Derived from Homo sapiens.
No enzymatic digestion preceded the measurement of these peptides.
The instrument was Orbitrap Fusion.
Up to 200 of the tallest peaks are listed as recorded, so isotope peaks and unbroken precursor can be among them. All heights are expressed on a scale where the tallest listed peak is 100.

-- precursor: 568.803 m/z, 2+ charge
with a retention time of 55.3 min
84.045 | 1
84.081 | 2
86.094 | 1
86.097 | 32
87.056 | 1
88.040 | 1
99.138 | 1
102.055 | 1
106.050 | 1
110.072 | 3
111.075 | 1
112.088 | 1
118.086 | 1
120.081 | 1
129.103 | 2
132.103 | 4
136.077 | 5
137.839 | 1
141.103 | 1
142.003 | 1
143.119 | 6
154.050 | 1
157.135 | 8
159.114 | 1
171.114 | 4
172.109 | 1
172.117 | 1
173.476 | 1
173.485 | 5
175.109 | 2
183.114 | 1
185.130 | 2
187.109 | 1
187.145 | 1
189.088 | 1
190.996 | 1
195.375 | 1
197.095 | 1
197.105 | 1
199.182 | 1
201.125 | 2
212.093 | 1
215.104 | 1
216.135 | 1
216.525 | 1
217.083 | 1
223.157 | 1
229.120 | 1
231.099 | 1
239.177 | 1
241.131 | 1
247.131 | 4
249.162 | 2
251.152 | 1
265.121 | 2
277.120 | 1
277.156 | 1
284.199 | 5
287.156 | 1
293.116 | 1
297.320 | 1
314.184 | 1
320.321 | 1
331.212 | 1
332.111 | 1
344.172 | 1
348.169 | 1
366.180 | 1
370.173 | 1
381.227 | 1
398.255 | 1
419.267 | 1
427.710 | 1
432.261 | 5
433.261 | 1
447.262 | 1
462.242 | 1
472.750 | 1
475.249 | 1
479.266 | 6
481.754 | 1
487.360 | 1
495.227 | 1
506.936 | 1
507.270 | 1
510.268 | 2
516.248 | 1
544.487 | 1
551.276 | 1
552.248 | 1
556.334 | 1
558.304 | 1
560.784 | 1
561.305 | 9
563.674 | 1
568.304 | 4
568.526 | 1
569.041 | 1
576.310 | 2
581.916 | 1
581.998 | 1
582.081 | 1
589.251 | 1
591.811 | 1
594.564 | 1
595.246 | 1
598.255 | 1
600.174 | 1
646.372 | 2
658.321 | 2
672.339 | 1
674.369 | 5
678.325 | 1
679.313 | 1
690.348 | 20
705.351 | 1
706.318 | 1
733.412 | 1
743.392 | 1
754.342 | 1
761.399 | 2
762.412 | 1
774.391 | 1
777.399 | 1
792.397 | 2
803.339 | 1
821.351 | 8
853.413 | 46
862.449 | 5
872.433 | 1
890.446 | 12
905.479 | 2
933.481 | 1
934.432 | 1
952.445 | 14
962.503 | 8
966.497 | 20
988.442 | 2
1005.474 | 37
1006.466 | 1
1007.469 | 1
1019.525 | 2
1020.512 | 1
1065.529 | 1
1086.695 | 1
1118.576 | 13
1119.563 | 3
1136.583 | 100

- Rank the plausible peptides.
  1) GLIYEETRGV (99%)

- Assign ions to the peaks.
  y1 = 118.086; y2 = 175.109; y3 = 331.212; y4 = 432.261; y5 = 561.305; y6 = 690.348; y7 = 853.413; y8 = 966.497; b2 = 171.114; b3 = 284.199; b4 = 447.262; b5 = 576.310; b6 = 705.351; b8 = 962.503; b8²⁺ = 481.754; b9 = 1019.525; b9²⁺ = 510.268; y3-NH3 = 314.184; y6-H2O = 672.339; b8-H2O²⁺ = 472.750; a2 = 143.119; a4 = 419.267; int(EETR) = 516.248; imm. E-H2O = 84.045; imm. L/I = 86.097; imm. E = 102.055; imm. R-NH3 = 112.088; imm. Y = 136.077; b2+i = 172.117; y4+i = 433.261

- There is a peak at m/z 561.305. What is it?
  m/z 561.305 corresponds to y5, i.e. the last 5 residues (ETRGV), charge 1+.

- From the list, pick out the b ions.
  b2, b3, b4, b5, b6, b8 and b9.